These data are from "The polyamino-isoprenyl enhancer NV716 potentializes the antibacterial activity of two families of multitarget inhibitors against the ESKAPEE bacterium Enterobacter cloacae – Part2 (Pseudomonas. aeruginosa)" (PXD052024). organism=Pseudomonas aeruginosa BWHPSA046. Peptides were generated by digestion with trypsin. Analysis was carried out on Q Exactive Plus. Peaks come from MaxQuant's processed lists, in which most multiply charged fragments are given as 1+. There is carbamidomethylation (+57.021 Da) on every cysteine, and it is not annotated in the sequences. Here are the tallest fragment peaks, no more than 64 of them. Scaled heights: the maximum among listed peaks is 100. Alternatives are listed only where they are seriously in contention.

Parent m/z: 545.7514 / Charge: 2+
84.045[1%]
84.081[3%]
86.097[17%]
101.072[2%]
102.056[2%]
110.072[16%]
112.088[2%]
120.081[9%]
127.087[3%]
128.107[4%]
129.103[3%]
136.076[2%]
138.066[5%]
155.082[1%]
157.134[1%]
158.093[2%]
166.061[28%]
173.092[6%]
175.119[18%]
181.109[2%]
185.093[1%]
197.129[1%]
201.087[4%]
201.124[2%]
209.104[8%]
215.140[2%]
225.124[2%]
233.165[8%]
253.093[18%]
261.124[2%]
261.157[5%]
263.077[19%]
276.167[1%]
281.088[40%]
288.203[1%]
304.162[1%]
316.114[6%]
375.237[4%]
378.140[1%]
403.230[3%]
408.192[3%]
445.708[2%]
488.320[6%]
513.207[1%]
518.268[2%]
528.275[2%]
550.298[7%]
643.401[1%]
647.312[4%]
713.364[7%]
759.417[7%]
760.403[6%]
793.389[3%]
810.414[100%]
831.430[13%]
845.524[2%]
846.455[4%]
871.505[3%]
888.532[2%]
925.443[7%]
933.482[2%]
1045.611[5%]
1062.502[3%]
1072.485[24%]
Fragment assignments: 810.414 -> y6 | 281.088 -> b2 | 166.061 -> b1 | 263.077 -> b2-H2O | 175.119 -> y1 | 253.093 -> a2 | 110.072 -> immonium H | 120.081 -> immonium F | 550.298 -> y4 | 925.443 -> y7 | 713.364 -> y5 | 138.066 -> a1 | 403.230 -> y3 | 793.389 -> y6-NH3 | 408.192 -> PYF internal | 136.076 -> immonium Y | 102.056 -> immonium E | 261.124 -> PY internal | 158.093 -> y1-NH3 | 112.088 -> immonium R-NH3 | 84.045 -> immonium E-H2O | 304.162 -> y2 | 378.140 -> b3
Best candidate: (+27.99)-HDPYFVER
Confidence: 0.90
Molecular formula: C50H67N13O15
Explained intensity: 62%
Backbone bonds with an ion: 7 of 7
Protein match: Citrate synthase (gltA, P14165)
Neutral mass: 1089.488 Da
Order taken from the database: none